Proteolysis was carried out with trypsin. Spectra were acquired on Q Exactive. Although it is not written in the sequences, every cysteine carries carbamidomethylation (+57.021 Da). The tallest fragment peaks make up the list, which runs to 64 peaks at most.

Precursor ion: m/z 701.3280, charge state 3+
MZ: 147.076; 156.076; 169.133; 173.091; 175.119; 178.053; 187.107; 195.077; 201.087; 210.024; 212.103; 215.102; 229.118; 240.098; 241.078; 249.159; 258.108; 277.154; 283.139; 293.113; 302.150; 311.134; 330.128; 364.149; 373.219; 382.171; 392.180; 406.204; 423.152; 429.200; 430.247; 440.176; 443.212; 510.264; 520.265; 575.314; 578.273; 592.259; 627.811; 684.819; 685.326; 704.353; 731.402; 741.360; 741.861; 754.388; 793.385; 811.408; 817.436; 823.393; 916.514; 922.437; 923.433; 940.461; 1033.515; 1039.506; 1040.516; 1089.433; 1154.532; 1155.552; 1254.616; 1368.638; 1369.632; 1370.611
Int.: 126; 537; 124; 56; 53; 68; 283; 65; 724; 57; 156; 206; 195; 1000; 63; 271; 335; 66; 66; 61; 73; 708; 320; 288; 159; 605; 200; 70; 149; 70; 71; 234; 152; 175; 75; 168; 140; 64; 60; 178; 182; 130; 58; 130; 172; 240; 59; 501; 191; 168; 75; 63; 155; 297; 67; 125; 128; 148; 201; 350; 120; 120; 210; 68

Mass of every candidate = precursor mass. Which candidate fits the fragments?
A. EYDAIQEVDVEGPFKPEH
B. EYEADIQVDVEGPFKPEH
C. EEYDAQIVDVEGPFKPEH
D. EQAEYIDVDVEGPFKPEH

Answer: D (EQAEYIDVDVEGPFKPEH). Matched b and y fragment ions: 12 for A, 11 for B, 11 for C and 14 for D.

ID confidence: high, 99%
Annotation: 240.098 (b2-18) | 201.087 (AE internal) | 311.134 (b3-18) | 382.171 (y3) | 156.076 (y1) | 811.408 (y7) | 258.108 (b2) | 330.128 (DVD internal) | 940.461 (y8) | 364.149 (AEY internal) | 187.107 (DV-28 internal) | 249.159 (YI-28 internal) | 754.388 (y6) | 440.176 (b4-18) | 215.102 (DV internal) | 1154.532 (y10) | 392.180 (YID internal) | 229.118 (ID internal) | 685.326 (y12(2+) M+1) | 684.819 (y12(2+)) | 510.264 (y4) | 741.861 (y13(2+) M+1) | 373.219 (PFK internal) | 923.433 (y8-17) | 443.212 (IDVD internal) | 741.360 (y13(2+)) | 1040.516 (y9 M+1) | 1039.506 (y9) | 1368.638 (y12) | 520.265 (y9(2+)) | 302.150 (GPF internal) | 406.204 (y7(2+)) | 277.154 (YI internal) | 241.078 (b2-17) | 922.437 (y8-18) | 293.113 (EY internal) | 793.385 (y7-18) | 173.091 (AE-28 internal)